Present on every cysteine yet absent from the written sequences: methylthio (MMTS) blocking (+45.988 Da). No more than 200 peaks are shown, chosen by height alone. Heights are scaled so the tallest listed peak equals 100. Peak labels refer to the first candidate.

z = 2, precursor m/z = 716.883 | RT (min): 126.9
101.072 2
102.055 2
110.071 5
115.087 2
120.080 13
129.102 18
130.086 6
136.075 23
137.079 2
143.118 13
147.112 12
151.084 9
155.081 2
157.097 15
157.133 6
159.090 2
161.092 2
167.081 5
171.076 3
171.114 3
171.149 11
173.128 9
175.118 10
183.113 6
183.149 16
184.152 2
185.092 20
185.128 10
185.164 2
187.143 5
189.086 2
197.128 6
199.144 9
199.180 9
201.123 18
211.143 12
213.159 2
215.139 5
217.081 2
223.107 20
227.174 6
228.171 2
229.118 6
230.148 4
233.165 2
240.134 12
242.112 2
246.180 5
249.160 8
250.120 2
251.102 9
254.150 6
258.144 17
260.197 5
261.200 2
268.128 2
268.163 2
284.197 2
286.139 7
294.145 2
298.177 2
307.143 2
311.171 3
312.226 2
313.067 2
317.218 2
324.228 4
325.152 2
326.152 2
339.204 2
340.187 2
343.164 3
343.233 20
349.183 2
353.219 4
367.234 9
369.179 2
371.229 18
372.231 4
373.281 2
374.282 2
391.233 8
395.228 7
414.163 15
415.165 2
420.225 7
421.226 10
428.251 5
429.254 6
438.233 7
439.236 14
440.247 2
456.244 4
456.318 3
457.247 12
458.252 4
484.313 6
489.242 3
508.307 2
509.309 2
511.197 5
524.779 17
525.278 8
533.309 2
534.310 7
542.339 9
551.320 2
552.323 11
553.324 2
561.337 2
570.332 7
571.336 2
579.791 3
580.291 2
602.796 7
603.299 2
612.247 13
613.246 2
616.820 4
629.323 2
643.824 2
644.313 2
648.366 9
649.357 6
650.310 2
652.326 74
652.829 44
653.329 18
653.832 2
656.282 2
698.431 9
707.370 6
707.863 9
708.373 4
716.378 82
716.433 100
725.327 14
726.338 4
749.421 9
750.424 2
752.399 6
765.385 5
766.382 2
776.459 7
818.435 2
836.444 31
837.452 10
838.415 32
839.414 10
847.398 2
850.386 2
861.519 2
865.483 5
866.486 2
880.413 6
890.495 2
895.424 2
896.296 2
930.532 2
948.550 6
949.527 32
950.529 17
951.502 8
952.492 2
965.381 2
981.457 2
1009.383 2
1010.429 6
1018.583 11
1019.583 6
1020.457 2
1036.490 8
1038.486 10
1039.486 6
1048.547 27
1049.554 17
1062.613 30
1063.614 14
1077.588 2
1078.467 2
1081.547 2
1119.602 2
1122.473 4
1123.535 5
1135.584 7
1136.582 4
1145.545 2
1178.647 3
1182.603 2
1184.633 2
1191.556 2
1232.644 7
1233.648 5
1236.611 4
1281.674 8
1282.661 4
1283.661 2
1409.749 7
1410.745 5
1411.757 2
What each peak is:
m/z 147.112: y1 +K
m/z 511.197: y5
m/z 612.247: y6 +T
m/z 725.327: y7 +L
m/z 838.415: y8 +L
m/z 951.502: y9 +I
m/z 1048.547: y10 +P
m/z 524.779: y10^2
m/z 1135.584: y11 +S
m/z 1232.644: y12 +P
m/z 616.820: y12^2
m/z 201.123: b2 +LS
m/z 298.177: b3 +P
m/z 129.102: y1-18
m/z 130.086: y1-17
m/z 183.113: b2-18
m/z 1062.613: b11-18
m/z 173.128: a2
m/z 324.228: int. PIL
m/z 369.179: int. SPSP
m/z 395.228: int. PSPI
m/z 525.278: y10^2 M+1
m/z 613.246: y6 M+1
m/z 839.414: y8 M+1
m/z 1049.554: y10 M+1
m/z 1063.614: b11-18 M+1
m/z 1136.582: y11 M+1
m/z 1233.648: y12 M+1
Interpretation: LSPSPILLTSAGCK
Reliability: near certain, 99%
Theoretical neutral mass: 1431.7466 Da; Explained intensity: 20%; Backbone bonds with an ion: 9 of 13; Protein: Mediator of RNA polymerase II transcription subunit 5 (NUT1, P53114); Neutral mass: 1431.751 Da; Stretches of unproven order: L1-S2, S10-C13
Another precursor seems to contribute: ALATESGINFLAVK/2 at m/z 717.40, with b2 185.128, y2 246.180, y3 317.218, y8 861.519, y9 948.550, y10 1077.588

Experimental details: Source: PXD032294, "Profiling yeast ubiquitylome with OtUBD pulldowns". Taxon: Saccharomyces cerevisiae. Recorded for this sample: material: whole cell lysate, affinity pulldown eluate; medium: YPD; time: mid-exponential phase. The proteins were cleaved with trypsin. Note that the instrument was Q Exactive.